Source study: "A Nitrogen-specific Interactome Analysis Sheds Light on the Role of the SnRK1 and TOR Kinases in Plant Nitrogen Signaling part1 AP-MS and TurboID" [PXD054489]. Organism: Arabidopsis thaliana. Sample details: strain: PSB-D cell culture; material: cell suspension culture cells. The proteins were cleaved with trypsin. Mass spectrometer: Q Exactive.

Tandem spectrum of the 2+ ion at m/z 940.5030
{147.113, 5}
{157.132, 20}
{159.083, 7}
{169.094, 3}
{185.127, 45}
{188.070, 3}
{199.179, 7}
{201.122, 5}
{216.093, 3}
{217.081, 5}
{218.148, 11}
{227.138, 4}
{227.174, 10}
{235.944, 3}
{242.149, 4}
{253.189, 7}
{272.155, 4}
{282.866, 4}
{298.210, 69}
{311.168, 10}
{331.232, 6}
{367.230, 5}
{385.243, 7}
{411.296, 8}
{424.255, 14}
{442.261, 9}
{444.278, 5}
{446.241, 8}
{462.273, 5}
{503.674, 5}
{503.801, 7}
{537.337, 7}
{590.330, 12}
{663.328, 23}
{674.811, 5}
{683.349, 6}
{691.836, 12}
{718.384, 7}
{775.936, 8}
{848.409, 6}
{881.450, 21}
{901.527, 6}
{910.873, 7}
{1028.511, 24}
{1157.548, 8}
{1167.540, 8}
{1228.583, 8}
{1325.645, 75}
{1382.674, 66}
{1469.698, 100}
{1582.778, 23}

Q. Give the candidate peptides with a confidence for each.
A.
- AILLSGPAEFYQQMLAK: 99%

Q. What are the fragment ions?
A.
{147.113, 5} y1+
{157.132, 20} a2+
{159.083, 7} ?
{169.094, 3} internal-PA
{185.127, 45} b2+
{188.070, 3} ?
{199.179, 7} internal-IL-CO
{201.122, 5} y2-NH3+
{216.093, 3} ?
{217.081, 5} ?
{218.148, 11} y2+
{227.138, 4} ?
{227.174, 10} internal-IL
{235.944, 3} ?
{242.149, 4} ?
{253.189, 7} ?
{272.155, 4} ?
{282.866, 4} ?
{298.210, 69} b3+
{311.168, 10} ?
{331.232, 6} y3+
{367.230, 5} ?
{385.243, 7} ?
{411.296, 8} b4+
{424.255, 14} ?
{442.261, 9} ?
{444.278, 5} ?
{446.241, 8} ?
{462.273, 5} y4+
{503.674, 5} ?
{503.801, 7} ?
{537.337, 7} b6-H2O+
{590.330, 12} y5+
{663.328, 23} y11++
{674.811, 5} ?
{683.349, 6} ?
{691.836, 12} y12++
{718.384, 7} y6+
{775.936, 8} ?
{848.409, 6} ?
{881.450, 21} y7+
{901.527, 6} ?
{910.873, 7} ?
{1028.511, 24} y8+
{1157.548, 8} y9+
{1167.540, 8} ?
{1228.583, 8} y10+
{1325.645, 75} y11+
{1382.674, 66} y12+
{1469.698, 100} y13+
{1582.778, 23} y14+